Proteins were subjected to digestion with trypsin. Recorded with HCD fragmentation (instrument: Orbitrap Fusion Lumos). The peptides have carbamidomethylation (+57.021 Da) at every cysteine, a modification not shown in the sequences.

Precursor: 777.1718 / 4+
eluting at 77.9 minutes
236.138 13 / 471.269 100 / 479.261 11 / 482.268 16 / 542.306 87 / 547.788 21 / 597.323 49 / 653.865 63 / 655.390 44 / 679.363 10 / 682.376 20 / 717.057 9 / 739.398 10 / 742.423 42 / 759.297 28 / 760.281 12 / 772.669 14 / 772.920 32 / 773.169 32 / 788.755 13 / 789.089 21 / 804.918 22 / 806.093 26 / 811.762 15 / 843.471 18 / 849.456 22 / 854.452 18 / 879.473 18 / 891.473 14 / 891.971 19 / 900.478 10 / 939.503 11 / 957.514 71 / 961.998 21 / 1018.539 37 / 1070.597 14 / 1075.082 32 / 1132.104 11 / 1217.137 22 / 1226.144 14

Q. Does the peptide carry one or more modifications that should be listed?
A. No, none to report.

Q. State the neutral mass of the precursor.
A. 3104.658 Da, obtained as 4 × (m/z − 1.00728).

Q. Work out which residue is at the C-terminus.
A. R (arginine).

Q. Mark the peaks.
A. 236.138 [y4(2+)] | 471.269 [y4] | 479.261 [y9(2+)] | 482.268 [b9(2+)] | 542.306 [y5] | 547.788 [b10(2+)] | 597.323 [b11(2+)] | 653.865 [b12(2+)] | 655.390 [y6] | 679.363 [b19(3+)] | 682.376 [b13(2+)] | 717.057 [b20(3+)] | 739.398 [b14(2+)] | 742.423 [y7] | 772.669 [precursor-H2O(4+)] | 772.920 [precursor-NH3(4+)] | 773.169 [precursor-NH3(4+) isotope] | 788.755 [b22(3+)] | 789.089 [b22(3+) isotope] | 804.918 [b15(2+)] | 843.471 [y8] | 854.452 [b16(2+)] | 891.473 [y17-H2O(2+)] | 891.971 [y17-NH3(2+)] | 900.478 [y17(2+)] | 939.503 [y9-H2O] | 957.514 [y9] | 961.998 [b18(2+)] | 1018.539 [b19(2+)] | 1070.597 [y10] | 1075.082 [b20(2+)] | 1132.104 [b21(2+)] | 1217.137 [b23-H2O(2+)] | 1226.144 [b23(2+)]

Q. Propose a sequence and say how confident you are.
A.
1) HKAPTDLSLMVLGNMVTNLINTSIAPAQR - almost certain

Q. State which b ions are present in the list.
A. b9, b10, b11, b12, b13, b14, b15, b16, b18, b19, b20, b21, b22 and b23.

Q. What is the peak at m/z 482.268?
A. At m/z 482.268 the ion is b9(2+), which denotes the first 9 residues (HKAPTDLSL), charge 2+.